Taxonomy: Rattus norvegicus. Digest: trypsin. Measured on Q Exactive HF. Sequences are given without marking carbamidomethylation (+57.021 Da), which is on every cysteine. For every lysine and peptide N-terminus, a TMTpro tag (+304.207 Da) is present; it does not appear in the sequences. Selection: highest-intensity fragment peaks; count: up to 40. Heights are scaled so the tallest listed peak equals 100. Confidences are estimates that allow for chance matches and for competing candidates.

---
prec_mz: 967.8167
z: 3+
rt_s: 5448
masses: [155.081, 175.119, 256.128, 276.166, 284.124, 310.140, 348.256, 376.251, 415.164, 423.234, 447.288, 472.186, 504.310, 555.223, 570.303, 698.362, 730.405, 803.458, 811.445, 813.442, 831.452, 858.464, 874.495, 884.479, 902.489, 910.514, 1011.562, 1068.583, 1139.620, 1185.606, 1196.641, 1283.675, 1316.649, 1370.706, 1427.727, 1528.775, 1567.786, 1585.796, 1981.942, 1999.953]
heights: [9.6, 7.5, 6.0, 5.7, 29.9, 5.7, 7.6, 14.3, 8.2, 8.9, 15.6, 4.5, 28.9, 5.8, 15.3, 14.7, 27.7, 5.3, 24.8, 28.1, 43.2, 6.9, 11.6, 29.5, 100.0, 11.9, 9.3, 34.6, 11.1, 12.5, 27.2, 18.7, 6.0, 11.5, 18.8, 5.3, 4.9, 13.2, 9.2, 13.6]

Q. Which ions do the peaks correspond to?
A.
ion	m/z
internal GP	155.081
y1	175.119
y2	276.166
internal GPE	284.124
a1	348.256
b1	376.251
internal PGEM	415.164
y3	423.234
b2	447.288
internal PGEMG	472.186
b3	504.310
y4	570.303
y5	698.362
b5	730.405
a6	803.458
y6	811.445
b6-H2O	813.442
b6	831.452
a7	874.495
b7-H2O	884.479
b7	902.489
y7	910.514
y8	1011.562
y9	1068.583
y10	1139.620
b10	1185.606
y11	1196.641
y12	1283.675
b11	1316.649
y13	1370.706
y14	1427.727
y15	1528.775
y16-H2O	1567.786
y16	1585.796
y20-H2O	1981.942
y20	1999.953

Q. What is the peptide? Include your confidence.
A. AAGPETAPGEMGTGSSGAGTVLQFFTR
Match confidence: 99%
Other possibilities: nothing close

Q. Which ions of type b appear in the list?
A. b1, b2, b3, b5, b6, b7, b10 and b11.

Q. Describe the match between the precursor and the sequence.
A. From the calculated m/z, 967.8172, an error of -0.6 ppm follows.

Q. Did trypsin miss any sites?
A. Zero.